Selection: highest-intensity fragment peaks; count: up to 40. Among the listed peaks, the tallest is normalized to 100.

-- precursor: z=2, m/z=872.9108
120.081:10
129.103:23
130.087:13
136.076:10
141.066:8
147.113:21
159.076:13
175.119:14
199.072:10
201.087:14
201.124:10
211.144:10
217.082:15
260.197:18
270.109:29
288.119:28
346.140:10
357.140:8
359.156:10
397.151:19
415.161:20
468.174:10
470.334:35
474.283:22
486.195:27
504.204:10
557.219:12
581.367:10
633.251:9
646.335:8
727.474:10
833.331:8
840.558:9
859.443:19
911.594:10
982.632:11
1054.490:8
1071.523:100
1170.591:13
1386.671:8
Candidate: ASEASEVPDNVGDWLR, firm, 99%
Elemental formula: C74H113N21O28 | Mass error: +0.4 ppm | Intensity explained: 51% | Backbone bonds with an ion: 9 of 15 | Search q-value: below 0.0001 | Species: Mus musculus | Measured neutral mass: 1743.807 Da | Cleavage: one end was not made by the enzyme | Order taken from the database: A1-S2, S5-E6, P8-D9, N10-V11, G12-D13, W14-L15
Ions assigned: 141.066 (b2-H2O), 159.076 (b2), 175.119 (y1), 199.072 (internal-SE-H2O), 201.087 (internal-EA), 217.082 (internal-SE), 270.109 (b3-H2O), 288.119 (b3), 359.156 (b4), 474.283 (y3), 557.219 (b6-H2O), 646.335 (y5), 859.443 (y7), 1054.490 (y9-NH3), 1071.523 (y9), 1170.591 (y10), 1386.671 (y12)

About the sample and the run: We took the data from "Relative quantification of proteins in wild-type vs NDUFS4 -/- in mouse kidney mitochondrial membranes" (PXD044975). The sample derives from Mus musculus. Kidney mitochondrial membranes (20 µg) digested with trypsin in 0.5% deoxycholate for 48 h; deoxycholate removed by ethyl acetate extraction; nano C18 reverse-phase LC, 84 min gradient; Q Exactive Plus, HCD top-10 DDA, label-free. Conditions of this sample: material: kidney mitochondrial membranes; genotype: wild type; health: healthy; time: age 4-5 weeks. Protein digestion was performed with trypsin. Which fragmentation method? HCD.